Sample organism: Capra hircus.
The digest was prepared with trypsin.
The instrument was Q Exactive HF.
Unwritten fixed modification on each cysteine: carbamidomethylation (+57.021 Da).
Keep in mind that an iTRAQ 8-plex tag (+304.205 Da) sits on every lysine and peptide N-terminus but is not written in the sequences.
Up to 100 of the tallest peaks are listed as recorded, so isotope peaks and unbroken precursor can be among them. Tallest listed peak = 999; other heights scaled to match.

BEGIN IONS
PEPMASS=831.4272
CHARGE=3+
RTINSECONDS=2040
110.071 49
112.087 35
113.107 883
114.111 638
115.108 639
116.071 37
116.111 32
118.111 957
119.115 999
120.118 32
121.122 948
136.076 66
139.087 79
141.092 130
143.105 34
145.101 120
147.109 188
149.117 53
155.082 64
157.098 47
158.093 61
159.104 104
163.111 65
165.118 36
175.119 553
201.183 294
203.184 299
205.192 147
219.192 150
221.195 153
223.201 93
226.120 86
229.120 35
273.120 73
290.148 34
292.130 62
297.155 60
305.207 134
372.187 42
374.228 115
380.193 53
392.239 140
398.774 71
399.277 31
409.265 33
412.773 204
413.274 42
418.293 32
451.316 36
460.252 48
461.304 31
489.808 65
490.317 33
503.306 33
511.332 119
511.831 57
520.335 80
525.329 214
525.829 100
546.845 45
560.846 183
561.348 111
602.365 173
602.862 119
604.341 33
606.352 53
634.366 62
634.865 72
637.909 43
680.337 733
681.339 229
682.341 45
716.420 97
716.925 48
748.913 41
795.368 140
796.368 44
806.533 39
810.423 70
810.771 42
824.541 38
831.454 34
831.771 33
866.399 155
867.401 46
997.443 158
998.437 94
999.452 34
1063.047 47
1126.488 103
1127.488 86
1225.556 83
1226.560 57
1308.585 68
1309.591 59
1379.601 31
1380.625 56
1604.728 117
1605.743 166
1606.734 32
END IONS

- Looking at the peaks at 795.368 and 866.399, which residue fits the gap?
  With a residue mass of 71.037, alanine (A) matches the gap of 71.031.

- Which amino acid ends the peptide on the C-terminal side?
  The residue is arginine (R).

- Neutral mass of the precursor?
  Taking the proton mass 1.00728 off the m/z and then multiplying by 3 gives 2491.260 Da.

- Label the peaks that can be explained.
  119.12: tag reporter; 118.11: tag reporter; 121.12: tag reporter; 113.11: tag reporter; 680.34: y6; 115.11: tag reporter; 114.11: tag reporter; 175.12: y1; 681.34: y6 13C; 525.33: b5²⁺; 412.77: b2²⁺; 560.85: b6²⁺; 997.44: y9; 866.40: y8; 392.24: b1; 795.37: y7; 561.35: b6²⁺ 13C; 1126.49: y10; 525.83: b5²⁺ 13C; 998.44: y9 13C; 226.12: int(PGA); 1127.49: y10 13C; 1225.56: y11; 273.12: y2-NH3; 634.87: b7²⁺ 13C; 1308.59: y12-CH4SO; 136.08: immonium Y; 489.81: b4²⁺; 155.08: int(PG); 292.13: int(GYA); 634.37: b7²⁺; 158.09: y1-NH3; 297.16: int(PGAA); 1309.59: y12-CH4SO 13C; 1226.56: y11 13C; 460.25: y4; 867.40: y8 13C; 682.34: y6 13C2; 796.37: y7 13C; 372.19: y3-NH3; 413.27: b2²⁺ 13C; 806.53: b2-H2O; 824.54: b2; 229.12: int(VE); 112.09: immonium R-NH3; 290.15: y2; 116.11: tag reporter; 120.12: tag reporter; 461.30: b3²⁺

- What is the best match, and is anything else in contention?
  SKPGAAM(ox)VEMADGYAVDR [99%]

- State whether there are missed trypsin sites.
  No, none.

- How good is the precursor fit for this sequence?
  The computed m/z is 831.4293; the error is therefore -2.5 ppm.

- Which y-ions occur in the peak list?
  y1, y2, y4, y6, y7, y8, y9, y10 and y11.

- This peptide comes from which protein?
  Heteroous nuclear ribonucleoprotein L (HNRNPL, A0A452FHY4), residues 444 to 461 (not unique: other genes encoding it, 5).